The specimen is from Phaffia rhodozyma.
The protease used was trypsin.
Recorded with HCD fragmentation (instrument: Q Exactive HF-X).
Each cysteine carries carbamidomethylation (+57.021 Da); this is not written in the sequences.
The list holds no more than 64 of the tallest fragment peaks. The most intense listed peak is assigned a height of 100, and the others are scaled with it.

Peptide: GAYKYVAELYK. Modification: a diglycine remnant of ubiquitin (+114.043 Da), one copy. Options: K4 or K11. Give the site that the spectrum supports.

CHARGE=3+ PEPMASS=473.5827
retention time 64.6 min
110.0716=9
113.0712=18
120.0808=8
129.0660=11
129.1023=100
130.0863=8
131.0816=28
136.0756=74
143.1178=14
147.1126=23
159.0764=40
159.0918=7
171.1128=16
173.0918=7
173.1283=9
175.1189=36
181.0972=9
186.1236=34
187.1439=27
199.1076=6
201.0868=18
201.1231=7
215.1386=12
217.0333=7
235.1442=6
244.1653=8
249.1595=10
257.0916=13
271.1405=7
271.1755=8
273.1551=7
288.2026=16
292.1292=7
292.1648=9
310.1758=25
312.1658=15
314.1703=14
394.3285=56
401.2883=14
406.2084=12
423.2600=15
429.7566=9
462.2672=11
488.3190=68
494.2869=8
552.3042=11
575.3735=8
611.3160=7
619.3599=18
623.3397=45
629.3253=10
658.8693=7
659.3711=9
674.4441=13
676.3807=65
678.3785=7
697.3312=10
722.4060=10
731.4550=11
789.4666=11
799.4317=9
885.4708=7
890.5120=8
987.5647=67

On the basis of y(1) at 147.1126, y(2) at 310.1758 and y(5) at 623.3397, the site that fits is K4, not K11. Answer: K4 (GAYK[GG]YVAELYK).

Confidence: 99%
Fragment annotation: {"y(1) +K": 147.1126, "y(2) +Y": 310.1758, "y(3) +L": 423.2600, "y(4) +E": 552.3042, "y(5) +A": 623.3397, "y(6) +V": 722.4060, "y(7) +Y": 885.4708, "b(2) +GA": 129.0660, "b(3) +Y": 292.1292, "b(5) +K[GG]Y": 697.3312, "y(1)-H2O": 129.1023, "y(1)-NH3": 130.0863, "y(2)-H2O": 292.1648, "internal AEL": 314.1703, "immonium Y": 136.0756}
Probably co-isolated: TGSGKPTLGMSLLR, 3+, precursor 473.27. Ions: b(2) 159.0764, y(1) 175.1189, y(2) 288.2026, y(3) 401.2883, y(4) 488.3190, y(5) 619.3599, b(7) 629.3253, y(6) 676.3807, y(7) 789.4666, b(9) 799.4317, y(8) 890.5120, y(9) 987.5647